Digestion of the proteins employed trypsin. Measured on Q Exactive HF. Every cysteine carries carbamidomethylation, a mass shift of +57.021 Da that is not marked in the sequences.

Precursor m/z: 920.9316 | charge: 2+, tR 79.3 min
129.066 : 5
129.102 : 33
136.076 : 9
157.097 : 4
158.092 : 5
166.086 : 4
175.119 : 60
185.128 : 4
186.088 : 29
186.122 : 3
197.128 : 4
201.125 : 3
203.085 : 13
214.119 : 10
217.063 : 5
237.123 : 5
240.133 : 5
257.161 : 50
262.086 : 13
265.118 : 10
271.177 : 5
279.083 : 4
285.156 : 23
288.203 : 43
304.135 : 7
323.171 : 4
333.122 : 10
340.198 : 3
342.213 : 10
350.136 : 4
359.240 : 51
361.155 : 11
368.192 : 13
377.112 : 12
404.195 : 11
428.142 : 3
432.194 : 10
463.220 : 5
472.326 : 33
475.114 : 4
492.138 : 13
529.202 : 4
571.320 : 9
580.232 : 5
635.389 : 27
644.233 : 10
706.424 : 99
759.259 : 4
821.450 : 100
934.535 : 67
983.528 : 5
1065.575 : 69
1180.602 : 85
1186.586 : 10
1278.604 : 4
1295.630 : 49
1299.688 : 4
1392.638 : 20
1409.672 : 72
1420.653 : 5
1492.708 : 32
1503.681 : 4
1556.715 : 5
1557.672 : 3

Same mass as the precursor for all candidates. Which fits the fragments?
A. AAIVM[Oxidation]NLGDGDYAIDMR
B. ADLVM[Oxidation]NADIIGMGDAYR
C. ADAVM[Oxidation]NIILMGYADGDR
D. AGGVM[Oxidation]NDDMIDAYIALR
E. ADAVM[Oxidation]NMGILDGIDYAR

Pick D, AGGVM[Oxidation]NDDMIDAYIALR. Matched b and y ions: 2 for A, 3 for B, 1 for C, 17 for D and 1 for E.

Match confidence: 99%
Fragment assignments:
- 129.066: b(2)
- 129.102: int GV-CO
- 136.076: immonium Y
- 157.097: int GV
- 158.092: a(3)
- 175.119: y(1)
- 185.128: int IA
- 186.088: b(3)
- 214.119: int GGV
- 257.161: a(4)
- 262.086: int M[Oxidation]N
- 271.177: y(2)-NH3
- 285.156: b(4)
- 288.203: y(2)
- 304.135: int GVM[Oxidation]
- 342.213: y(3)-NH3
- 350.136: int DAY
- 359.240: y(3)
- 361.155: int VM[Oxidation]N
- 368.192: b(5)-CH4SO
- 377.112: int M[Oxidation]ND
- 404.195: a(5)
- 432.194: b(5)
- 463.220: int IDAY
- 472.326: y(4)
- 492.138: int M[Oxidation]NDD
- 529.202: b(6)-NH3
- 635.389: y(5)
- 644.233: b(7)-NH3
- 706.424: y(6)
- 759.259: b(8)-NH3
- 821.450: y(7)
- 934.535: y(8)
- 1065.575: y(9)
- 1180.602: y(10)
- 1278.604: y(11)-NH3
- 1295.630: y(11)
- 1392.638: y(12)-NH3
- 1409.672: y(12)
- 1492.708: y(13)-CH4SO
- 1556.715: y(13)